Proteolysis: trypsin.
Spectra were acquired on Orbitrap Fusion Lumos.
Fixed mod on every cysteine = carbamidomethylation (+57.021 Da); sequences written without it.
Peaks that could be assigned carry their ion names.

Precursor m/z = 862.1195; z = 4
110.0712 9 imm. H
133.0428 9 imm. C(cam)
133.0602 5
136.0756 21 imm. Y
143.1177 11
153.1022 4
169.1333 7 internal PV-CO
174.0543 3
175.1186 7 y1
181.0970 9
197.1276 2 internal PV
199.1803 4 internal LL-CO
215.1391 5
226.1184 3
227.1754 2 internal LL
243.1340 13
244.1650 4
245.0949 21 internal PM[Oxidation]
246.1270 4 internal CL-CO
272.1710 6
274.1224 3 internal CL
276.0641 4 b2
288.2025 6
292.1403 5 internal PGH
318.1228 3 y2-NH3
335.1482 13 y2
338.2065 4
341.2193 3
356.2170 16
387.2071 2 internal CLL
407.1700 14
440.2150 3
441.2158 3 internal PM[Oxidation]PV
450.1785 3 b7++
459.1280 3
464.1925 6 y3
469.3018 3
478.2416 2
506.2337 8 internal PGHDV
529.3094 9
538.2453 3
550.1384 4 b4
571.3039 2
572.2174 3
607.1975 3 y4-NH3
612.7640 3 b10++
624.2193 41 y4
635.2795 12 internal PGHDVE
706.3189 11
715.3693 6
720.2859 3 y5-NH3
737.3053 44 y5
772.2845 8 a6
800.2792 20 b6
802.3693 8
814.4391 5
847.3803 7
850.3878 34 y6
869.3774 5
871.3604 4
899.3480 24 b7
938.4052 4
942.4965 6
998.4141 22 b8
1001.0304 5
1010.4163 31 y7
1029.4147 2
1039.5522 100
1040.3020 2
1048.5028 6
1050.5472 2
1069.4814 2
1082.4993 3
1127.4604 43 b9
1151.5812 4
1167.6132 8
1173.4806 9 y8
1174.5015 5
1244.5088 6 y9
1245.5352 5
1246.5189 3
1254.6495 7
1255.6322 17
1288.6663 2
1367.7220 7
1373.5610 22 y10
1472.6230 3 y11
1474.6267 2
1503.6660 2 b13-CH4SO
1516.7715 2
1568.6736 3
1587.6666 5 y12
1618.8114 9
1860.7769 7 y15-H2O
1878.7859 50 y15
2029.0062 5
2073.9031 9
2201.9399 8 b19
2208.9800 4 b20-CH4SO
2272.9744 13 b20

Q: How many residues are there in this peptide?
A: Its length is 28 residues.

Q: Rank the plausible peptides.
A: DCNCLHVVEPM[Oxidation]PVPGHDVEAYCLLCECR (0.99)

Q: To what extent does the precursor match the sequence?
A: m/z calculated: 862.1195. Resulting error: 0.0 ppm.

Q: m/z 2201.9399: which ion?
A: m/z 2201.9399 is due to b19, that is, the first 19 residues (DCNCLHVVEPMPVPGHDVE), charge 1+.

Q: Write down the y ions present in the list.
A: y1, y2, y3, y4, y5, y6, y7, y8, y9, y10, y11, y12 and y15.

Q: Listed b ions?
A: b2, b4, b6, b7, b8, b9, b10, b19 and b20.